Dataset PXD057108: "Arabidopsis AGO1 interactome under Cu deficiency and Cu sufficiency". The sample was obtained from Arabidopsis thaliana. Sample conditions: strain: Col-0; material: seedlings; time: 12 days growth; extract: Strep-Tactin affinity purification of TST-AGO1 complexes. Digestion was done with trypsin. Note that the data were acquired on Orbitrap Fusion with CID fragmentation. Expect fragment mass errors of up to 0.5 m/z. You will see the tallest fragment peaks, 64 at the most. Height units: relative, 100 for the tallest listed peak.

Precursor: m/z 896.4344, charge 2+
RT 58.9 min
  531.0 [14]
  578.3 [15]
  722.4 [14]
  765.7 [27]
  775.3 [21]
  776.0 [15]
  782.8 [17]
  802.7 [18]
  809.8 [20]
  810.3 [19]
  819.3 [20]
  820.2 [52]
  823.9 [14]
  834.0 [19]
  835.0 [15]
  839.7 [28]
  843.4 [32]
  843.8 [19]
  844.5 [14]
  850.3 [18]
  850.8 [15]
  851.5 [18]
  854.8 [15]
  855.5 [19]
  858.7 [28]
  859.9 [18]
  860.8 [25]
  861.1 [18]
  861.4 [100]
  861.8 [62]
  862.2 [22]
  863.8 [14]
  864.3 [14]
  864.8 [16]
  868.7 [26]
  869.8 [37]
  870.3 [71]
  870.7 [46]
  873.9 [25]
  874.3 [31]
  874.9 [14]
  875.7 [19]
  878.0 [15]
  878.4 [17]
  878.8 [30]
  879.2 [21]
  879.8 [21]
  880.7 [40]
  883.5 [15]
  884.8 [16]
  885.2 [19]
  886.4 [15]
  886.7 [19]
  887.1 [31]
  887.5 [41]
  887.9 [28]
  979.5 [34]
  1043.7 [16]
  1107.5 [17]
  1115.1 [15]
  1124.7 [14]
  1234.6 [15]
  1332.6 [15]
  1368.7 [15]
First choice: [+42.0106]-MYSNFKEQAIEYVK
How sure: 90%
Not ruled out: none in contention
Modified residues: acetylation on the N-terminus | Theoretical neutral mass: 1790.8549 Da | Explained intensity: 9% | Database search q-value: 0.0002 | Source protein: Protein SUPPRESSOR OF K(+) TRANSPORT GROWTH DEFECT 1 (SKD1, Q9ZNT0) | Organism: Arabidopsis thaliana | Order taken from the database: M1-S3, N4-F5, A9-K14
Interpreted peaks:
m/z 722.4: y6
m/z 850.3: y7
m/z 979.5: y8
m/z 1107.5: y9
m/z 1368.7: y11
m/z 887.5: precursor-18^2+